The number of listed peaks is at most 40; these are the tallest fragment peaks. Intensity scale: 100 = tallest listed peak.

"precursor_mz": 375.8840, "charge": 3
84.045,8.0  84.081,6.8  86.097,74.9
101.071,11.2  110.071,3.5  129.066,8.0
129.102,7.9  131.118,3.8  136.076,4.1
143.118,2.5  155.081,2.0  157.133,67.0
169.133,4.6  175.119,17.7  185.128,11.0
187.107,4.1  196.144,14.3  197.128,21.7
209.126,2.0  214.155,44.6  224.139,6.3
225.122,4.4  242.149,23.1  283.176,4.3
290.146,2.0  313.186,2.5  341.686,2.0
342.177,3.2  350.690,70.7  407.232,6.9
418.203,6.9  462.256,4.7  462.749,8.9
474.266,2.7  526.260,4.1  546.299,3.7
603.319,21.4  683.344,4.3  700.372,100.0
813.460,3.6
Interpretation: ALQIPGKQDR
Probability correct: 0.99
Other contenders: none in contention
Mods: none | Elemental formula: C48H84N16O15 | Error: -0.0 ppm | Explained intensity: 85% | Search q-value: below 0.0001 | Protein match: Polyribonucleotide nucleotidyltransferase (pnp, A0A9R0UBP2) | Protein's organism: Amycolatopsis mediterranei | Order not fixed by the main ion series: A1-L2
Peaks accounted for: 84.045 (Imm-Q-NH3), 84.081 (Imm-K-NH3), 86.097 (Imm-L/I), 101.071 (Imm-Q), 155.081 (int PG), 157.133 (a_2), 175.119 (y_1), 185.128 (b_2), 214.155 (int LQ-CO), 242.149 (int LQ), 283.176 (int PGK), 290.146 (y_2), 313.186 (b_3), 341.686 (y_6-H2O++), 342.177 (y_6-NH3++), 350.690 (y_6++), 407.232 (y_7++), 418.203 (y_3), 462.256 (y_8-H2O++), 462.749 (y_8-NH3++), 526.260 (int PGKQD), 546.299 (y_4), 603.319 (y_5), 683.344 (y_6-NH3), 700.372 (y_6), 813.460 (y_7)

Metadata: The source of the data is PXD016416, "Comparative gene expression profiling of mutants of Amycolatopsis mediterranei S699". Material from Amycolatopsis mediterranei S699 was analysed. Experimental condition: material: cells. Cleaved with trypsin. Instrument of acquisition: Q Exactive.